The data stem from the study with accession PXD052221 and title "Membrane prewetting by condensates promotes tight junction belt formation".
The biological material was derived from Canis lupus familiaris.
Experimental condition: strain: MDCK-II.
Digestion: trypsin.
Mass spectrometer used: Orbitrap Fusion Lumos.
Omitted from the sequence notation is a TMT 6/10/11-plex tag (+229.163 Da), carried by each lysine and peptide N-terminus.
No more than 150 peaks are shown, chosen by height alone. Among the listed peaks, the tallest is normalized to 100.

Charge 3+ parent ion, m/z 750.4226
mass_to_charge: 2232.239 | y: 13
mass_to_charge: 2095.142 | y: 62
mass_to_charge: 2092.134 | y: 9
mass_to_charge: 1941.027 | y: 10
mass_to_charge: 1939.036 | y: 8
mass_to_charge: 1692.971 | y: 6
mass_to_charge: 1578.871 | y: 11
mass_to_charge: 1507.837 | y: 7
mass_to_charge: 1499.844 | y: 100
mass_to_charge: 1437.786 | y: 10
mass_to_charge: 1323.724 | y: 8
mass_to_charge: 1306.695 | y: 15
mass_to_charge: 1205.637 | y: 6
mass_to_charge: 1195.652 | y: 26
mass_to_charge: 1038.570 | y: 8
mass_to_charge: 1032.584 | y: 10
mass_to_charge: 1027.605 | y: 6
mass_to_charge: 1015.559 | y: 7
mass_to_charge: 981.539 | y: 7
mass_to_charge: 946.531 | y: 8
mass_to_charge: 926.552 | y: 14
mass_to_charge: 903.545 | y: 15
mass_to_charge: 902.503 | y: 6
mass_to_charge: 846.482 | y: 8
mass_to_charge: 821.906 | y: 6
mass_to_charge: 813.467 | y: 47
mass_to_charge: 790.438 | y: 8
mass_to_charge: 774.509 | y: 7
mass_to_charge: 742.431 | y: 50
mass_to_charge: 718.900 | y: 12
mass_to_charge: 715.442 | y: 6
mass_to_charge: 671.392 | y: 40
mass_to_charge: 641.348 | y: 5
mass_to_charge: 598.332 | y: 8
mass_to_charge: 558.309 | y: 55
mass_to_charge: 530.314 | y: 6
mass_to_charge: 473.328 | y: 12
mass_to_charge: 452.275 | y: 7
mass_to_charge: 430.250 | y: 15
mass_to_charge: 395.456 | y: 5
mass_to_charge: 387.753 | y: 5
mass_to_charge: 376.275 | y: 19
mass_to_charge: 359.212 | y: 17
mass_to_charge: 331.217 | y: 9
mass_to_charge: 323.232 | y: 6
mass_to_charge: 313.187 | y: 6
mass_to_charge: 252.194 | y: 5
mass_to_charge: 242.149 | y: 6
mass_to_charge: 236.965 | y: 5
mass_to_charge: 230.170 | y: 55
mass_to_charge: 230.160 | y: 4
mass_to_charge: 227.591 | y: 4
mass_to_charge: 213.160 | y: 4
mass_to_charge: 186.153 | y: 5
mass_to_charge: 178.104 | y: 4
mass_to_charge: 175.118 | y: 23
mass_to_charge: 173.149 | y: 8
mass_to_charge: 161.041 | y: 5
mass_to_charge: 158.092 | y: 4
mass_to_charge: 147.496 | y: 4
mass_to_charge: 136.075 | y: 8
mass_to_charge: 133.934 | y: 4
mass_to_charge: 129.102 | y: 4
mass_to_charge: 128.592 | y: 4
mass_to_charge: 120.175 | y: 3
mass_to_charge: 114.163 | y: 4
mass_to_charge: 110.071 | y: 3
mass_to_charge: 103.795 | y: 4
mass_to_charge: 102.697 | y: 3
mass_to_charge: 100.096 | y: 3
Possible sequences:
1) EAQLAALQYEEEKIR (99%)
Chemical formula: C94[13C]8H167N23[15N]2O31
Calculated mass: 2248.2469 Da
Matched intensity: 57%
Bond coverage: 14 of 14
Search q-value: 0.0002
Protein: Leucine rich repeats and calponin homology domain containing 3 (LRCH3, A0A8C0TUW7)
Residues: 480-494
Organism: Canis lupus
Precursor neutral mass: 2248.246 Da
Order not shown by the fragments: none
Annotated peaks: 136.075 imm(Y) | 158.092 y1-NH3 | 175.118 y1 | 230.170 whole tag | 242.149 internal-QL | 313.187 internal-AQL | 323.232 y3²⁺ | 331.217 a1 | 359.212 b1 | 387.753 y4²⁺ | 430.250 b2 | 452.275 y5²⁺ | 530.314 a3 | 558.309 b3 | 598.332 y7²⁺ | 671.392 b4 | 718.900 y9²⁺ | 742.431 b5 | 774.509 y4 | 813.467 b6 | 846.482 y12²⁺ | 903.545 y5 | 926.552 b7 | 981.539 b13²⁺ | 1015.559 y6-NH3 | 1032.584 y6 | 1195.652 y7 | 1306.695 y8-NH3 | 1323.724 y8 | 1507.837 y10 | 1578.871 y11